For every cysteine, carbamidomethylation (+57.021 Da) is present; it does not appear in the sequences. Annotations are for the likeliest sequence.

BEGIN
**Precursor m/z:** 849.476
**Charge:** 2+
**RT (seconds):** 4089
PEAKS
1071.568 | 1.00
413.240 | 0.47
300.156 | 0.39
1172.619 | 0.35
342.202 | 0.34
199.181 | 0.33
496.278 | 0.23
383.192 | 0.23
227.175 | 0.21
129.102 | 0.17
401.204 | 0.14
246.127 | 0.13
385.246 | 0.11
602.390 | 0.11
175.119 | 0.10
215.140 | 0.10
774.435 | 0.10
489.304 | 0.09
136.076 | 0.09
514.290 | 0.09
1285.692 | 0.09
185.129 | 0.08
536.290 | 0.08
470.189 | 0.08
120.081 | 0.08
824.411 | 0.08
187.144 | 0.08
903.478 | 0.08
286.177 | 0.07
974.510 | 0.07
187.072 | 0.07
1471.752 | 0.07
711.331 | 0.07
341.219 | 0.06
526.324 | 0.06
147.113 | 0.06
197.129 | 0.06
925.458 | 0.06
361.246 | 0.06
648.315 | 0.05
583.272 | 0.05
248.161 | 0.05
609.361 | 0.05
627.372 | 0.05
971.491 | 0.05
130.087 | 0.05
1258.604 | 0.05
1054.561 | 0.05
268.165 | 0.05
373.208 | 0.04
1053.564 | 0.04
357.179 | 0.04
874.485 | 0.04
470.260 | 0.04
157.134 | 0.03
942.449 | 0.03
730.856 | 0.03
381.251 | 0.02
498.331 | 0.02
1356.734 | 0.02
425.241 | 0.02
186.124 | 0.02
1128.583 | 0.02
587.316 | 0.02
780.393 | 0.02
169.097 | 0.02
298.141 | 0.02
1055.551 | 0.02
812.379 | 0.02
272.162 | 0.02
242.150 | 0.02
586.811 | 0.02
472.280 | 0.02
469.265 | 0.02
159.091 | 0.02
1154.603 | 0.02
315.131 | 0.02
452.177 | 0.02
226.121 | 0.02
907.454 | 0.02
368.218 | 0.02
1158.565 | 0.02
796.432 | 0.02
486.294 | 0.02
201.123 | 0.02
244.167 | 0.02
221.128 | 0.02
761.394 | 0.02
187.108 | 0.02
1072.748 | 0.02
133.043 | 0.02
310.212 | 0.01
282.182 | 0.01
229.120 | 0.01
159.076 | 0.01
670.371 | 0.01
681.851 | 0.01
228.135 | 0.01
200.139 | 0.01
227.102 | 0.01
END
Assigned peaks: 147.113 [y1 +K] | 248.161 [y2 +T] | 361.246 [y3 +L] | 489.304 [y4 +Q] | 602.390 [y5 +I] | 774.435 [y7 +GD] | 903.478 [y8 +E] | 974.510 [y9 +A] | 1071.568 [y10 +P] | 536.290 [y10++] | 1172.619 [y11 +T] | 586.811 [y11++] | 1285.692 [y12 +L] | 1356.734 [y13 +A] | 1471.752 [y14 +D] | 227.175 [b2 +II] | 342.202 [b3 +D] | 413.240 [b4 +A] | 526.324 [b5 +L] | 627.372 [b6 +T] | 129.102 [y1-H2O] | 130.087 [y1-NH3] | 472.280 [y4-NH3] | 1053.564 [y10-H2O] | 1154.603 [y11-H2O] | 609.361 [b6-H2O] | 199.181 [a2] | 385.246 [a4] | 498.331 [a5] | 157.134 [AL-CO internal] | 159.076 [DA-CO internal] | 169.097 [PA internal] | 185.129 [AL internal] | 187.072 [DA internal] | 187.144 [LT-CO internal] | 197.129 [LT-H2O internal] | 201.123 [ID-CO internal] | 215.140 [LT internal] | 229.120 [ID internal] | 242.150 [IQ internal] | 268.165 [ALT-H2O internal] | 286.177 [ALT internal] | 298.141 [PAE internal] | 300.156 [IDA internal] | 357.179 [DIQ internal] | 401.204 [DALT internal] | 470.189 [PAEGD internal] | 470.260 [DIQL internal] | 583.272 [PAEGDI internal] | 587.316 [y11++ isotope] | 1054.561 [y10-H2O isotope]
First choice: IIDALTPAEGDIQLTK - good
Mods: none | Theoretical neutral mass: 1696.9247 Da | Bonds covered: 13 of 15 | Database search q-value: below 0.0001 | Source protein: isochorismatase (MXAN_3644, Q1D692) | Residues: 108-123 | Order taken from the database: G10-D11

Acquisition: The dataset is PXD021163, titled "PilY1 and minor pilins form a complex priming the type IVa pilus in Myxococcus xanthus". The sample originates from Myxococcus xanthus DK 1622. Recorded for this sample: strain: DK1622 derivative. The proteins were cleaved with trypsin. Data acquired on Q Exactive.